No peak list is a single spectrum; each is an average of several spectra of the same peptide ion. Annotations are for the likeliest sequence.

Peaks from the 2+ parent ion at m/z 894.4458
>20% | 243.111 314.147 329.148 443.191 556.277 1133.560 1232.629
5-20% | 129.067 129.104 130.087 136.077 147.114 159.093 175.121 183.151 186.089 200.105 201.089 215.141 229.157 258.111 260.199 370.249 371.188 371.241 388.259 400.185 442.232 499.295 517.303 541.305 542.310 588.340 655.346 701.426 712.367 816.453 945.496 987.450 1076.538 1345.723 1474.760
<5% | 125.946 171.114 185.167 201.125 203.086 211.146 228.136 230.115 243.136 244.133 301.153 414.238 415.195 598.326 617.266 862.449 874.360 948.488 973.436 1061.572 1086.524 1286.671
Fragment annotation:
m/z 147.114: y(1) +K
m/z 260.199: y(2) +I
m/z 388.259: y(3) +Q
m/z 517.303: y(4) +E
m/z 588.340: y(5) +A
m/z 701.426: y(6) +L
m/z 816.453: y(7) +D
m/z 945.496: y(8) +E
m/z 1076.538: y(9) +M
m/z 1133.560: y(10) +G
m/z 1232.629: y(11) +V
m/z 1345.723: y(12) +L
m/z 1474.760: y(13) +E
m/z 186.089: b(2) +(+43.01)-AA
m/z 243.111: b(3) +G
m/z 314.147: b(4) +A
m/z 443.191: b(5) +E
m/z 556.277: b(6) +L
m/z 655.346: b(7) +V
m/z 712.367: b(8) +G
m/z 129.104: y(1)-H2O
m/z 130.087: y(1)-NH3
m/z 370.249: y(3)-H2O
m/z 499.295: y(4)-H2O
m/z 415.195: a(5)
m/z 129.067: AG internal
m/z 200.105: AGA internal
m/z 201.089: AE internal
m/z 215.141: EL-CO internal
m/z 230.115: EQ-CO internal
m/z 243.136: EL internal
m/z 258.111: EQ internal
m/z 329.148: AEQ internal
m/z 442.232: LAEQ internal
Peptide candidates:
* (+43.01)-AAGAELVGMEDLAEQIK - 99%
Chemical formula: C75H126N20O28S
Theoretical neutral mass: 1786.8771 Da
Intensity explained: 83%
Bonds covered: 15 of 16

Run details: In terms of species, the sample is from Escherichia coli. Fragmentation | HCD.